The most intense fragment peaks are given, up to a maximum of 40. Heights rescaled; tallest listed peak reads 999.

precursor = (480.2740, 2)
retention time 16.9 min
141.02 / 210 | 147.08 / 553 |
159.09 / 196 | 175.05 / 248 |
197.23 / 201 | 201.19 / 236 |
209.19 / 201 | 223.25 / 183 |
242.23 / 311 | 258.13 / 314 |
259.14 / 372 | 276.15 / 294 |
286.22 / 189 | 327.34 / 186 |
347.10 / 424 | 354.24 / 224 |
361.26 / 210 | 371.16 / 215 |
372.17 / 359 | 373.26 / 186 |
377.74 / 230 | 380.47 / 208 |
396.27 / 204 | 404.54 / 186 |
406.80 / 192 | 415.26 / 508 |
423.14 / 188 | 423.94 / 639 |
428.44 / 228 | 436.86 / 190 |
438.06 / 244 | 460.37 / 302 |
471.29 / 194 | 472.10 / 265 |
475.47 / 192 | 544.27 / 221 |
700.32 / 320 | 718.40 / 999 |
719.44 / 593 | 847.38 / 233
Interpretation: LKEELAQ[+0.9840]K
Match probability: 0.95
Not ruled out: none found
Modified residues: deamidation on Q7; Calculated mass: 958.5335 Da; Intensity explained: 47%; Bond coverage: 7 of 7; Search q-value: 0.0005; Species: Homo sapiens; Observed mass: 958.533 Da; Order not fixed by the main ion series: none
Ion assignments: y1 147.08, b2 242.23, y2-H2O 258.13, y2-NH3 259.14, y2 276.15, y3 347.10, b3-NH3 354.24, b3 371.16, y7²⁺ 423.94, y4 460.37, p-H2O²⁺ 471.29, y6 718.40, y6+i 719.44

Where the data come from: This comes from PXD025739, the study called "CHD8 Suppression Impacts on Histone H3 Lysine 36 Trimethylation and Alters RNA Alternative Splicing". Organism(s): Homo sapiens. Recorded for this sample: strain: iPSC-derived neural progenitor line GM8330-8; material: nuclear fraction; treatment: CHD8 immunoprecipitation (antibody NB100-60418, C-terminal); extract: co-immunoprecipitate, in-gel trypsin digest. Digest: trypsin. Which instrument and fragmentation? Orbitrap Fusion and HCD. Expect fragment mass errors of up to 0.5 m/z.